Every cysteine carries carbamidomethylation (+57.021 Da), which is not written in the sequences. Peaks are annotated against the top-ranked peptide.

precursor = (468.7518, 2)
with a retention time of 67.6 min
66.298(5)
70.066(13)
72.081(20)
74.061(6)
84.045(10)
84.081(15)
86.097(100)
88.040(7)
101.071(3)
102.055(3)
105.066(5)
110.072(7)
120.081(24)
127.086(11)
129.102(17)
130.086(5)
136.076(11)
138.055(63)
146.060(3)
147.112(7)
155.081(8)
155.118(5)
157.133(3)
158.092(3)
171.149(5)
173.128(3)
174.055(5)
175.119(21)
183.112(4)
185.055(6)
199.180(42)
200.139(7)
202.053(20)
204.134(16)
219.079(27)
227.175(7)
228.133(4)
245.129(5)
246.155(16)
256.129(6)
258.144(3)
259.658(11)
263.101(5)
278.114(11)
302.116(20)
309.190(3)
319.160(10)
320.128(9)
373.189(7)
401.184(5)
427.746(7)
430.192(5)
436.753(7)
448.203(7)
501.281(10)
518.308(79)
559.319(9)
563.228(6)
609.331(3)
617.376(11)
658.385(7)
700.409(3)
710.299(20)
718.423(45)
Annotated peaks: y1 +R (175.12), y4 +PFV (518.31), y4^2 (259.66), y5 +V (617.38), y5^2 (309.19), y6 +T (718.42), b2 +AM(ox) (219.08), b3 +T (320.13), y1-17 (158.09), y4-17 (501.28), y6-18 (700.41), b2-64 (155.08), b3-64 (256.13), b3-18 (302.12), b4-18 (401.18), parent-64^2 (436.75), Imm-P (70.07), Imm-V (72.08), Imm-T (74.06), Imm-F (120.08)
Proposed peptides:
1. AM(ox)TVPFVR: near certain
Formula: C42H69N11O11S | Calculated monoisotopic mass: 935.4899 Da | Explained intensity: 39% | Backbone bonds with an ion: 4 of 7 | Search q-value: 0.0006 | Protein: Trifunctional enzyme subunit alpha, mitochondrial (Hadha, Q8BMS1) | Protein positions: 272-279 | Measured neutral mass: 935.489 Da | Peptide ends: one end was not made by the enzyme | Residues the ladder does not order: A1-M2, P5-V7

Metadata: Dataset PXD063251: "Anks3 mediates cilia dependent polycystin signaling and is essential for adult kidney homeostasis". organism=Mus musculus. Sample conditions: strain: Pkd1 flox/flox; Pax8rtTA; TetOCre; material: primary kidney cell culture; extract: anti-Anks3 immunoprecipitate, 75 kDa gel band. Digest: trypsin. Instrument used: Q Exactive Plus.